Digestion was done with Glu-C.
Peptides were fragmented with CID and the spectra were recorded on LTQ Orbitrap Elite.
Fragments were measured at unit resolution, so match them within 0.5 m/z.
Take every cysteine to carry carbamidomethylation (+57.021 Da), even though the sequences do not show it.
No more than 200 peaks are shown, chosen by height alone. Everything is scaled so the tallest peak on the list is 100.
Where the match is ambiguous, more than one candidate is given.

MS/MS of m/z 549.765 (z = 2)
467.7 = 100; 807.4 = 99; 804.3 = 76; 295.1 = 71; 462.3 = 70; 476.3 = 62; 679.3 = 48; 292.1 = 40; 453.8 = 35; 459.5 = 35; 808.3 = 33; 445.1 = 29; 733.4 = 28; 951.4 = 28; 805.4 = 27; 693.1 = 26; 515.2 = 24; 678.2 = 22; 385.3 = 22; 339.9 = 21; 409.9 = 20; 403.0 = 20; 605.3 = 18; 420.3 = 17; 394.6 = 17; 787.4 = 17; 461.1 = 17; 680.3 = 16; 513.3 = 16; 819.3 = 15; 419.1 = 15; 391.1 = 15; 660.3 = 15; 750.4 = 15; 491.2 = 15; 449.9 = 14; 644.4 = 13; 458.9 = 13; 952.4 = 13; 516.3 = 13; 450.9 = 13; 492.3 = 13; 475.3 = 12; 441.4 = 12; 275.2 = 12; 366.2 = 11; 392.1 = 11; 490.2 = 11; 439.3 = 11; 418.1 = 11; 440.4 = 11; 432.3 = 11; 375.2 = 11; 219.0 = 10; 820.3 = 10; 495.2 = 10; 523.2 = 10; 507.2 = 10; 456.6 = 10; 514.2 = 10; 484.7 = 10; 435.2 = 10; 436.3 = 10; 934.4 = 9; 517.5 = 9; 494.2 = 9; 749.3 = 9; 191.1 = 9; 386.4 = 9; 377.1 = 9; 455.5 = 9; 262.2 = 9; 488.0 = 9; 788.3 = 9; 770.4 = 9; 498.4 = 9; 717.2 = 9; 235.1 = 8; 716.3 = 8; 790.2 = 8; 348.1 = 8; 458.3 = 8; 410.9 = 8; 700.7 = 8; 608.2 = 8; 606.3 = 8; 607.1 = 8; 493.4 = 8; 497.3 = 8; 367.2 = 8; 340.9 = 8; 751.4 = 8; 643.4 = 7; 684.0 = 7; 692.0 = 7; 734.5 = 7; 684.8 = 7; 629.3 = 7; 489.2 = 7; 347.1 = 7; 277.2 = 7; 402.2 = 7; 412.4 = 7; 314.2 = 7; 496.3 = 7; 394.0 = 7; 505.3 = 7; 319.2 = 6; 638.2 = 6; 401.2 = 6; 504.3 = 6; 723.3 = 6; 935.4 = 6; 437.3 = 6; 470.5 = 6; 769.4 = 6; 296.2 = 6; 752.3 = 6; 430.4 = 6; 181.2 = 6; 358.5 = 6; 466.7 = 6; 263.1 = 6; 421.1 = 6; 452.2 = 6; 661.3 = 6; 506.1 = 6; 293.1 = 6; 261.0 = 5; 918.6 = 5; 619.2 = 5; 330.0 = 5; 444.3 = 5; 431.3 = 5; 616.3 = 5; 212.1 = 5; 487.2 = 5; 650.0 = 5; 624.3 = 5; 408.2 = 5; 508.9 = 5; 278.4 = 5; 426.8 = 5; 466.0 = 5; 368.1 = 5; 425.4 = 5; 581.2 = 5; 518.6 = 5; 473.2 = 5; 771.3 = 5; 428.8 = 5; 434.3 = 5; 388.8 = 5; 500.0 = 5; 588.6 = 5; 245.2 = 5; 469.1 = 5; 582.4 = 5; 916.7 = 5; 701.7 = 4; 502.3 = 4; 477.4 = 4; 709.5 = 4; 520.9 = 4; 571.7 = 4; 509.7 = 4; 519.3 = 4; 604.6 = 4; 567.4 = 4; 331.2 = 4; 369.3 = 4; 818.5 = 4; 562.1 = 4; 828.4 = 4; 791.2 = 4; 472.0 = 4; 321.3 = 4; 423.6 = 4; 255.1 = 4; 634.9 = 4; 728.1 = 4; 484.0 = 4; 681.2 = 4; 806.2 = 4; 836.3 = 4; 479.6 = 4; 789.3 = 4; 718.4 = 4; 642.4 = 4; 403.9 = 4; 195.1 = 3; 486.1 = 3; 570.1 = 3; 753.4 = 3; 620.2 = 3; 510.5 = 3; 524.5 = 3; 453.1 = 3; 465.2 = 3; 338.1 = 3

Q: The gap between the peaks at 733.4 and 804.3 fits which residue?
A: The difference is 70.9, which corresponds to alanine (A), residue mass 71.0.

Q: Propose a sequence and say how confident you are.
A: YQKANQAFE
Assignment confidence: very high

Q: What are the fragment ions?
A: b2-NH3+ 275.2; b2+ 292.1; y2+ 295.1; y3-H2O+ 348.1; y3+ 366.2; b3-H2O+ 402.2; b3+ 420.3; b3+ iso1 421.1; b4-H2O+ 473.2; b8++ 476.3; b4+ 491.2; y4+ 494.2; b5+ 605.3; b5+ iso1 606.3; y5+ 608.2; y6+ 679.3; y6+ iso1 680.3; b6-NH3+ 716.3; b6+ 733.4; b6+ iso1 734.5; b7+ 804.3; b7+ iso1 805.4; y7+ 807.4; y7+ iso1 808.3; b8-NH3+ 934.4; b8+ 951.4; b8+ iso1 952.4

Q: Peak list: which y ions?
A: y2, y3, y4, y5, y6 and y7.

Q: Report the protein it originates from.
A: Small ribosomal subunit protein uS2m (mrp4, O13970), residues 247 to 255.

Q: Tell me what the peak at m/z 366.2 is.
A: It is y3+ at m/z 366.2: the last 3 residues (AFE), charge 1+.